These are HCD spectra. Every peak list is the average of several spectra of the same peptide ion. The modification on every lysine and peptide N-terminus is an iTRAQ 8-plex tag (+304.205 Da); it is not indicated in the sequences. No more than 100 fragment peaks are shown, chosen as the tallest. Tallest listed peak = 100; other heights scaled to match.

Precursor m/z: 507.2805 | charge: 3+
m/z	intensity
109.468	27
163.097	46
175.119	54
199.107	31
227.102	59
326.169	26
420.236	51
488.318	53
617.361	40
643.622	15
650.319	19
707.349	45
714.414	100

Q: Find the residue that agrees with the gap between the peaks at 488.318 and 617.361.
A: The step is 129.043; glutamate (E) has residue mass 129.043 and matches it.

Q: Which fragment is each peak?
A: 175.119 (y1), 488.318 (y4), 617.361 (y5), 714.414 (y6), 420.236 (b1), 707.349 (b4), 199.107 (internal PE-28), 227.102 (internal PE), 326.169 (internal VPE)

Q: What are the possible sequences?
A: DTEGVPEVLTR
P(correct): 99%
Runners-up: none in contention

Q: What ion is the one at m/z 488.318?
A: Peak at m/z 488.318, assigned y4: the last 4 residues (VLTR), charge 1+.

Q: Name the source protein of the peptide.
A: Probable plastid-lipid-associated protein 13, chloroplastic (PAP13, Q8S9M1), residues 273 to 283.

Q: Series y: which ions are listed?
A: y1, y4, y5 and y6.